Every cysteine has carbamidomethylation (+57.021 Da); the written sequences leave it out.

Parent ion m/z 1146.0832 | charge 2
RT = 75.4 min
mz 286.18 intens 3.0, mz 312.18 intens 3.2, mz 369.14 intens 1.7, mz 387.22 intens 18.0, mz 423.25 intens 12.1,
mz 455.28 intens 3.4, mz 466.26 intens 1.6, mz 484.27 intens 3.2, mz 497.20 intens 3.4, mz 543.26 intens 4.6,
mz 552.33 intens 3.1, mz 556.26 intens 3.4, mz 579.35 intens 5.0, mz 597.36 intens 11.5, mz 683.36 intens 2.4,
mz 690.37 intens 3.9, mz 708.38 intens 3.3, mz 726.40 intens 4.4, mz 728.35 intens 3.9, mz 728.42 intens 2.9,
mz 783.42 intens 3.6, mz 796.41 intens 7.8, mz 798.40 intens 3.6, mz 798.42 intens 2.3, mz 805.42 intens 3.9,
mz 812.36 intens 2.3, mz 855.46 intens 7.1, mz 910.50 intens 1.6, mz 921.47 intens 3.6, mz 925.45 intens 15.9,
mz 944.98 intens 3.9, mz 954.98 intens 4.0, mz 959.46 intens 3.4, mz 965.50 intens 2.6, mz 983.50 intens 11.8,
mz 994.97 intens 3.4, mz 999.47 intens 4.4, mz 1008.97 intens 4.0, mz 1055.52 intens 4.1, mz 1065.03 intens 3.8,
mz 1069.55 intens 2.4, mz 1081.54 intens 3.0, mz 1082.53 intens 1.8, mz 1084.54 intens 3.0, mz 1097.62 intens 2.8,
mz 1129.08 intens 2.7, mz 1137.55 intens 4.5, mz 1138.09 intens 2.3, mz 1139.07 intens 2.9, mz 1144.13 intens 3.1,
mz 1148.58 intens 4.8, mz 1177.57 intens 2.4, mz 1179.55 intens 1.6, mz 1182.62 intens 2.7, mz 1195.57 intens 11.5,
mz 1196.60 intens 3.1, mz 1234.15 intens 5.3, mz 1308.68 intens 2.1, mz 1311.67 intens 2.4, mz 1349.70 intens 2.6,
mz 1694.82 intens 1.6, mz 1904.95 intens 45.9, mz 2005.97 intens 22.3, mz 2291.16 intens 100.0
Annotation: 423.25 (y3 +YIK), 796.41 (y6 +NMQ), 925.45 (y7 +E), 1081.54 (y9 +GV), 1195.57 (y10 +N), 1308.68 (y11 +I), 1694.82 (y14 +EEQ), 1904.95 (y16 +PL), 2005.97 (y17 +T), 286.18 (b3 +SVV), 387.22 (b4 +T), 484.27 (b5 +P), 597.36 (b6 +L), 726.40 (b7 +E), 855.46 (b8 +E), 983.50 (b9 +Q), 1177.57 (y10-H2O), 994.97 (y17-NH3(2+)), 466.26 (b5-H2O), 579.35 (b6-H2O), 965.50 (b9-H2O), 1349.70 (b13-NH3), 1137.55 (prec-NH3(2+)), 2291.16 (prec)
Likeliest peptide: SVVTPLEEQINGVENMQYIK, 0.99
Mass error: +0.2 ppm
Backbone bonds with an ion: 12 of 19
Observed mass: 2290.152 Da
Stretches of unproven order: S1-V3, G12-V13, N15-Q17, Y18-K20

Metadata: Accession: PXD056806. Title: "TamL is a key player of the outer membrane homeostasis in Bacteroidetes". The sample is from Flavobacterium johnsoniae. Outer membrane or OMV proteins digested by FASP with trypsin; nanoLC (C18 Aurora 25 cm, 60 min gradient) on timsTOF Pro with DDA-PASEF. Recorded for this sample: medium: CYE medium. The peptides come from proteins digested with trypsin. Run on timsTOF Pro.